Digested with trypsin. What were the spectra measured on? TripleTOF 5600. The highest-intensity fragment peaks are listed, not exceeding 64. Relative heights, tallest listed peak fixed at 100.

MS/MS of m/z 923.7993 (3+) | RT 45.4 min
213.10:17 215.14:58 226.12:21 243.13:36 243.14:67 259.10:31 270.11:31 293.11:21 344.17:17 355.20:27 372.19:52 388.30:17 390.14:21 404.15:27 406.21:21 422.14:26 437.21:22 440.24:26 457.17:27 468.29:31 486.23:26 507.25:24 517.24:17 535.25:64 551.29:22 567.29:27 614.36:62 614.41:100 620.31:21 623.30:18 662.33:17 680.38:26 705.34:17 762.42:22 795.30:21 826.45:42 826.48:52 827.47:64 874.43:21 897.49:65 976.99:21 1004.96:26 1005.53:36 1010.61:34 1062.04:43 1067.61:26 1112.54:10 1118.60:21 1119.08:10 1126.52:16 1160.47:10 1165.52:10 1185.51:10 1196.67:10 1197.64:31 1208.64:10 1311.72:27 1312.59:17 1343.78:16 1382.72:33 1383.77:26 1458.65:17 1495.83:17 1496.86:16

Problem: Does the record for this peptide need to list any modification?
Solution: Nope.

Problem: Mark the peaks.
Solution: 388.30 = y3, 614.41 = y5, 826.48 = y7, 897.49 = y8, 1010.61 = y9, 1067.61 = y10, 1196.67 = y11, 1311.72 = y12, 1382.72 = y13, 1495.83 = y14, 1004.96 = y19++, 243.13 = b2, 372.19 = b3, 535.25 = b4, 1458.65 = b13, 440.24 = y8-H2O++, 517.24 = b4-H2O, 215.14 = a2, 344.17 = a3, 507.25 = a4, 270.11 = internal-GPD, 355.20 = internal-PEK, 406.21 = internal-EYI, 468.29 = internal-PEKI, 567.29 = internal-PDPEK, 680.38 = internal-PDPEKI

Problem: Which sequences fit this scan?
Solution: IEEYIIGPDDELADEGLAPDPEKIK
Reliability: 99%
Competing matches: n/a

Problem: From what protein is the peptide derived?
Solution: Hexose transporter (LOC100285573, B6U6U2, Zea mays), residues 233 to 257 (not unique: other genes encoding it, 2).

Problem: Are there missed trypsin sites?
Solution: The peptide has 1, after K23.